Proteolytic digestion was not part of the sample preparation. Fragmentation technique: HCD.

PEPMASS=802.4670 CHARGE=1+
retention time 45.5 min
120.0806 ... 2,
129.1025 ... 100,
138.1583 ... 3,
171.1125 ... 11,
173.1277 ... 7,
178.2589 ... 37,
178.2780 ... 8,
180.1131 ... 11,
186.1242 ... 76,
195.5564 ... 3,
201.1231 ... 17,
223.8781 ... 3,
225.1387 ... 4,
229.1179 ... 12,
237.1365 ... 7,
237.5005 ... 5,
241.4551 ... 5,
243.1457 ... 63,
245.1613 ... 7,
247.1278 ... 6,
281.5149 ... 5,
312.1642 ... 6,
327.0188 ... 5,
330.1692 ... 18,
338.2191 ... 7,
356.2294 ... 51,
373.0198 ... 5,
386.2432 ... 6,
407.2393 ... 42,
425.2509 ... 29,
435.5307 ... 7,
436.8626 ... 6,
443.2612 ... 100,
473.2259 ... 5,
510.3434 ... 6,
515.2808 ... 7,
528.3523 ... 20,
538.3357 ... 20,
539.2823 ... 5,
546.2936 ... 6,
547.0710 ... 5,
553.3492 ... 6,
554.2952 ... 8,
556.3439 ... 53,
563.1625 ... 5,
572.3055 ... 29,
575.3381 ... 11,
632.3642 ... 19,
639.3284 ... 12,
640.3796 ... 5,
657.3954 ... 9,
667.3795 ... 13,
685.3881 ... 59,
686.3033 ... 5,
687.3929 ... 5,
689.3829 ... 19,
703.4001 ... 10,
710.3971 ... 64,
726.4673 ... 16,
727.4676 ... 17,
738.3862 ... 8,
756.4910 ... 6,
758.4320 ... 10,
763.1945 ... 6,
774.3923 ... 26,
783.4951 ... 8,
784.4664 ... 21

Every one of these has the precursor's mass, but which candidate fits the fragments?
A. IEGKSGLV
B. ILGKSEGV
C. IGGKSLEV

C.

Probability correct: 0.99
Ion assignments: 171.1125 -> b2, 229.1179 -> y2-H2O, 243.1457 -> GGK internal, 247.1278 -> y2, 338.2191 -> b4-H2O, 356.2294 -> b4, 425.2509 -> b5-H2O, 443.2612 -> b5, 528.3523 -> a6, 538.3357 -> b6-H2O, 556.3439 -> b6, 575.3381 -> y5, 632.3642 -> y6, 657.3954 -> a7, 667.3795 -> b7-H2O, 685.3881 -> b7, 689.3829 -> y7, 784.4664 -> prec-H2O